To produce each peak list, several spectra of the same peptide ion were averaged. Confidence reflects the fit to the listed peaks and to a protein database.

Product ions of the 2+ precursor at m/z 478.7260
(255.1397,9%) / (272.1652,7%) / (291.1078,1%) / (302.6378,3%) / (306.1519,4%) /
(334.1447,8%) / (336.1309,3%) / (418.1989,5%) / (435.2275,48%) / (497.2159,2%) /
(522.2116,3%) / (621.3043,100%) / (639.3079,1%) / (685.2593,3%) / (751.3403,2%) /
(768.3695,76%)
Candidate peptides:
- GMFWYPR (99%)
Molecular formula: C47H61N11O9S; Theoretical neutral mass: 955.4374 Da; Cleavages seen: 4 of 6; Residues the ladder does not order: G1-M2, P6-R7
Explained peaks:
255.1397  y2-NH3
272.1652  y2
302.6378  y4-NH3(2+)
306.1519  int. FW-CO
334.1447  int. FW
336.1309  b3
418.1989  y3-NH3
435.2275  y3
497.2159  int. FWY
522.2116  b4
621.3043  y4
685.2593  b5
751.3403  y5-NH3
768.3695  y5

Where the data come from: This sample is of Zea mays origin. Fragmentation mode: CID.